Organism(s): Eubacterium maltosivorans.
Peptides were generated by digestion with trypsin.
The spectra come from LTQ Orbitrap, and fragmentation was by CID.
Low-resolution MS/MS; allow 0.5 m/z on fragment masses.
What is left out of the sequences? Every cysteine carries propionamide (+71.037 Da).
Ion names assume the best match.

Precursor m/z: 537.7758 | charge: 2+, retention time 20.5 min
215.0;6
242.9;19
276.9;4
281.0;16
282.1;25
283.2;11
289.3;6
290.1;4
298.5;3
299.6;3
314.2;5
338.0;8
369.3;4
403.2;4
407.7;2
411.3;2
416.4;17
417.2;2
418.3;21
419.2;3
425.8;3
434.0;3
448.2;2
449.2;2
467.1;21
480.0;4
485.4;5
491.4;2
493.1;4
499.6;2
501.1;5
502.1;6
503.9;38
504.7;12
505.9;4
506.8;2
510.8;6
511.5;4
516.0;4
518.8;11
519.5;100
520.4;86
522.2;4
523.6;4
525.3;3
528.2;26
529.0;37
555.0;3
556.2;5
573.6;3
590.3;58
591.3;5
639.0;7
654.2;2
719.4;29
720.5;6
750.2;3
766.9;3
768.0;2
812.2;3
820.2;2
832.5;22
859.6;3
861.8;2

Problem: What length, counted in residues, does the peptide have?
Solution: It has 9 residues.

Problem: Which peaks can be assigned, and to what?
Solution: y2 289.3; y3 418.3; y3 13C 419.2; b4 485.4; y4 519.5; precursor-H2O(2+) 529.0; y5 590.3; y5 13C 591.3; y6 719.4; y6 13C 720.5; y7 832.5

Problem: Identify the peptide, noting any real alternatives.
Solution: EILEATENR
P(correct): 99%
Not ruled out: none found

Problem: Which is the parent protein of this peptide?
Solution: Small ribosomal subunit protein uS4 (rpsD, A0A4P9CAH6), residues 160 to 168.

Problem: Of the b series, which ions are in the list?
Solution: b4.

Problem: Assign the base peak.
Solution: m/z 519.5: y4, the last 4 residues (TENR), charge 1+.

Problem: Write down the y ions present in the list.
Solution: y2, y3, y4, y5, y6 and y7.